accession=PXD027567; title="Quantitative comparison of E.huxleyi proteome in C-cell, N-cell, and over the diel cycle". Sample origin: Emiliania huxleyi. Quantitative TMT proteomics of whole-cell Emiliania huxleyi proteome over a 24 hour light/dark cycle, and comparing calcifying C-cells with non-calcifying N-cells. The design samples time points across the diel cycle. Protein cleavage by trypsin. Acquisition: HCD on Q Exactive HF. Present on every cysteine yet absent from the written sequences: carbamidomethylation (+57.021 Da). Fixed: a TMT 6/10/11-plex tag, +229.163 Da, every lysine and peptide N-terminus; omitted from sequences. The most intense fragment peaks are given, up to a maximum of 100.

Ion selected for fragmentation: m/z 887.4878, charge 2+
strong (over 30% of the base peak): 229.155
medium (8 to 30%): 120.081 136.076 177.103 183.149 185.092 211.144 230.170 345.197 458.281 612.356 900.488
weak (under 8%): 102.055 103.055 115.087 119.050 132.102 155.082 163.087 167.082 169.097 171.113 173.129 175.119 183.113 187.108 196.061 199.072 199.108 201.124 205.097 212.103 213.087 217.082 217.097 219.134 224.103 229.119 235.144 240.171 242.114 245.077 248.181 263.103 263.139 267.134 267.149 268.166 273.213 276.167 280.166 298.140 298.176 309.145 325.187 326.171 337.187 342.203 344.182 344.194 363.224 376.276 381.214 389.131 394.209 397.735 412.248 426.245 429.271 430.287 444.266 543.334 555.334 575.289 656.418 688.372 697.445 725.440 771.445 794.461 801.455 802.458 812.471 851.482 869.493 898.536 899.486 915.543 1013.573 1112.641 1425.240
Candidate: DLPGISGPLGFFDPL
Match confidence: very high
Theoretical neutral mass: 1772.9552 Da
Intensity explained: 64%
Bond coverage: 10 of 14
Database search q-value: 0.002
Neutral mass: 1772.961 Da
Residues the ladder does not order: P8-F12
Fragment assignments:
229.16,y2
120.08,immonium F
345.20,b1
458.28,b2
211.14,y2-H2O
185.09,int. DP-CO
612.36,b4
177.10,int. GF-CO
230.17,cleaved tag
213.09,int. DP
430.29,a2
344.18,y3
869.49,b7
201.12,int. IS
268.17,int. LPG
725.44,b5
697.45,a5
155.08,int. PG
851.48,b7-H2O
326.17,y3-H2O
132.10,y1
205.10,int. GF
794.46,b6-H2O
173.13,int. IS-CO
555.33,b3
263.10,int. FD
183.11,int. IS-H2O
224.10,int. SGP-H2O
171.11,int. GI
812.47,b6
242.11,int. SGP
325.19,int. GPLG